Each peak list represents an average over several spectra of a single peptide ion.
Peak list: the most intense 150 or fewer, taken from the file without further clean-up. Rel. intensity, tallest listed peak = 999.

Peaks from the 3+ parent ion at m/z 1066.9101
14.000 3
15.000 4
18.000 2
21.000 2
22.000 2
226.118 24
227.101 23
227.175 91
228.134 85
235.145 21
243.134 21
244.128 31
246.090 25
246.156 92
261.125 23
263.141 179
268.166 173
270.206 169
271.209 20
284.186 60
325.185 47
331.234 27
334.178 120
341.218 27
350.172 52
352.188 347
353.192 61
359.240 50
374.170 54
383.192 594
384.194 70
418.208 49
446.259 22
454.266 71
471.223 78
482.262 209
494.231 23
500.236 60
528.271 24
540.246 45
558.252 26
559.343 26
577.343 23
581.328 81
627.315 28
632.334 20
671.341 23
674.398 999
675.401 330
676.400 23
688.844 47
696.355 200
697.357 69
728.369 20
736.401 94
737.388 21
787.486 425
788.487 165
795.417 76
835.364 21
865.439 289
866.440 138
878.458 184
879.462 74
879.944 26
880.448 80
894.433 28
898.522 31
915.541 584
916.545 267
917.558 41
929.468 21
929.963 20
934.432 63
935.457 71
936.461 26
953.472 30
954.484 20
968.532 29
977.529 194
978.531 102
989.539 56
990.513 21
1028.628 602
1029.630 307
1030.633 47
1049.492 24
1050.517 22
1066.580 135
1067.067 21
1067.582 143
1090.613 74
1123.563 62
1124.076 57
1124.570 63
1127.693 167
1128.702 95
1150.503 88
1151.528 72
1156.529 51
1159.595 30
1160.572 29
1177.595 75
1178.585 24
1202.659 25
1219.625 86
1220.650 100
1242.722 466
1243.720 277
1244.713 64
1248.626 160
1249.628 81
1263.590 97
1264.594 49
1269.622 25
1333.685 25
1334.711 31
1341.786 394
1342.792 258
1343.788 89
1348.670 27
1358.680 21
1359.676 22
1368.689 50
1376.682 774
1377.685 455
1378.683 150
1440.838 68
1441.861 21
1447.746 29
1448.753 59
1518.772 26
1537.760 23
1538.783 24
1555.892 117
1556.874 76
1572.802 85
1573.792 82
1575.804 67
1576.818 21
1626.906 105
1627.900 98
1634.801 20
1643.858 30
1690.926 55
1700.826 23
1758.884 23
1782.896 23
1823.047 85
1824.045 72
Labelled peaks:
- int(QP), 226.12
- int(EP), 227.10
- b2, 227.18
- y2, 246.16
- int(PVA), 268.17
- int(QPV), 325.19
- int(VIQ), 341.22
- y3, 359.24
- int(PVAD), 383.19
- int(PVAD) iso1, 384.19
- b4-H2O, 482.26
- y5, 577.34
- b5-H2O, 581.33
- y6, 674.40
- y6 iso1, 675.40
- y6 iso2, 676.40
- b12^2, 688.84
- b13-H2O^2, 728.37
- b6, 736.40
- y7, 787.49
- y7 iso1, 788.49
- b7, 865.44
- b7 iso1, 866.44
- b16^2, 879.94
- y8-NH3, 898.52
- y8, 915.54
- y8 iso1, 916.55
- y8 iso2, 917.56
- b17^2, 929.47
- b17^2 iso1, 929.96
- y9, 1028.63
- y9 iso1, 1029.63
- y9 iso2, 1030.63
- y10, 1127.69
- y10 iso1, 1128.70
- b10-NH3, 1160.57
- b10, 1177.60
- b10 iso1, 1178.59
- y11, 1242.72
- y11 iso1, 1243.72
- y11 iso2, 1244.71
- b11, 1248.63
- b11 iso1, 1249.63
- y12, 1341.79
- y12 iso1, 1342.79
- y12 iso2, 1343.79
- a12, 1348.67
- b12-H2O, 1358.68
- b12-NH3, 1359.68
- b12, 1376.68
- b12 iso1, 1377.69
- b12 iso2, 1378.68
- y13, 1440.84
- y13 iso1, 1441.86
- y14, 1555.89
- y14 iso1, 1556.87
- b14, 1572.80
- b14 iso1, 1573.79
- y15, 1626.91
- y15 iso1, 1627.90
- b15, 1643.86
- b16, 1758.88
- y17, 1823.05
- y17 iso1, 1824.05
Call: IITD[Carbamidomethyl]VHEPSQAQPVADVVDVIQLPAFLAR - 65%; or [Carbamidomethyl]-IITDVHEPSQAQPVADVVDVIQLPAFLAR - 25%; or IITDVH[Carbamidomethyl]EPSQAQPVADVVDVIQLPAFLAR - 10%
Protein match: 2-dehydro-3-deoxyphosphooctonate aldolase (kdsA, P0A715) | Position in protein: 92-120

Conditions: The sample was sourced from Escherichia coli. Peptides were fragmented with HCD.